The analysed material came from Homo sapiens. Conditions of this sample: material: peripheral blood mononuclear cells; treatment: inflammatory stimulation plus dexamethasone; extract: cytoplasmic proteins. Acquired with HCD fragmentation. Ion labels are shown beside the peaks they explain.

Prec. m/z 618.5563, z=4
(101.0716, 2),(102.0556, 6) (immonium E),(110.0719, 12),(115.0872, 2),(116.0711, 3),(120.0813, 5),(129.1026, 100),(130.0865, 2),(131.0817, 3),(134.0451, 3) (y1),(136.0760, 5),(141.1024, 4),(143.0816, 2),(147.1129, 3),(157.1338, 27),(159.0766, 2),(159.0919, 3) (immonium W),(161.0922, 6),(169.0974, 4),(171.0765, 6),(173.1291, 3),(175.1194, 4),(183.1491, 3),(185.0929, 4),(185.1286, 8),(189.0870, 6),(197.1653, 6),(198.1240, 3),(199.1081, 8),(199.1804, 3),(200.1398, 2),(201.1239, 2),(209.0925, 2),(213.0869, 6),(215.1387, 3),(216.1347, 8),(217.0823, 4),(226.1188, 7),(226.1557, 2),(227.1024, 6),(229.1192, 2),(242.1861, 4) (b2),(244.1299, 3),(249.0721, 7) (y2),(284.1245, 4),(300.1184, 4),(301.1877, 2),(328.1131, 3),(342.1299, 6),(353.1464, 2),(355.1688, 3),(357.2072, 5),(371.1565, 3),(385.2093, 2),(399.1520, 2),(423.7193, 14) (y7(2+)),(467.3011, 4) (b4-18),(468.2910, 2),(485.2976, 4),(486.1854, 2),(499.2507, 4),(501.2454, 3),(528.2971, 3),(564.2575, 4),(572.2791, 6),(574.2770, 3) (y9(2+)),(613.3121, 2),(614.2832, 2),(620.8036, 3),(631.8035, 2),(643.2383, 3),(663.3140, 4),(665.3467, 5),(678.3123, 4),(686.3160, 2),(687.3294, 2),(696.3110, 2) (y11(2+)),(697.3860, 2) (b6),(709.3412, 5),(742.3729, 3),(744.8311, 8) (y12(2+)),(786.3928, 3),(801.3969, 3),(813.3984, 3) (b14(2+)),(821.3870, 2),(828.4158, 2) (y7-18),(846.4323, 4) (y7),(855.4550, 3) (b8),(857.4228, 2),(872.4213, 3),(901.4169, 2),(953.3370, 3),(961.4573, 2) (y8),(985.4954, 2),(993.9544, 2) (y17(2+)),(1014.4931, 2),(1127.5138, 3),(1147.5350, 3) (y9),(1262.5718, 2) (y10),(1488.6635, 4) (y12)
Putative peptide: KIKDPDASKPEDWDERAKIDD (0.99)
Mods: none
Mass error: -0.6 ppm
Share of listed intensity explained: 16%
Protein: Calreticulin (CALR, P27797)
Position in protein: 207-227
Organism: Homo sapiens
Precursor neutral mass: 2470.196 Da
Residues whose order the peaks leave open: K1-I2, K3-D4, P5-D6, A7-S8, E15-I19